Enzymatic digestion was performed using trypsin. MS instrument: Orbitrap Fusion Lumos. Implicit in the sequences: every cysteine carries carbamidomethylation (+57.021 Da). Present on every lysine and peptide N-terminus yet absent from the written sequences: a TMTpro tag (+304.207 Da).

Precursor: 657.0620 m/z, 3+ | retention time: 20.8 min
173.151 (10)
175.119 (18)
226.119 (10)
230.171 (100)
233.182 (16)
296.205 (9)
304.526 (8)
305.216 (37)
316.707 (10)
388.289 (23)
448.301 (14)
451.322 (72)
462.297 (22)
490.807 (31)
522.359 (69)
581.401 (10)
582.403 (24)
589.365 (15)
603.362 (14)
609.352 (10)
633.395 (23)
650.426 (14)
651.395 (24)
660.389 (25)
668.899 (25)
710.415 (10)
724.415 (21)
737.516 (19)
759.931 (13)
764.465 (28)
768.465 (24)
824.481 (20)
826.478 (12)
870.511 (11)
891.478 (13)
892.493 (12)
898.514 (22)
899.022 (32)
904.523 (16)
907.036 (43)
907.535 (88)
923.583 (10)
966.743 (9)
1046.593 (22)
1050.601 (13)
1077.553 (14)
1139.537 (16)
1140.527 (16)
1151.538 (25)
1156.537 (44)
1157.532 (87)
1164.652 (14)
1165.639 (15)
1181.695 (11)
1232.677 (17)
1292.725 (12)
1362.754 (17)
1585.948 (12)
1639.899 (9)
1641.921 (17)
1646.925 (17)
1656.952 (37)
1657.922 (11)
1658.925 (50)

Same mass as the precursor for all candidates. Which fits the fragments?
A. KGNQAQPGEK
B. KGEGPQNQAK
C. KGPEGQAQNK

B (KGEGPQNQAK). b and y ions matched to peaks: 4 for A, 13 for B and 6 for C.

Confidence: near certain
Fragment assignments:
intact tag: 305.216
y1: 451.322
b3^2: 462.297
b4^2: 490.807
y2: 522.359
b6^2: 603.362
y3-NH3: 633.395
y3: 650.426
prec-NH3^3: 651.395
b7^2: 660.389
b8^2: 724.415
b1: 737.516
b9^2: 759.931
y4: 764.465
b3: 923.583
y7: 1046.593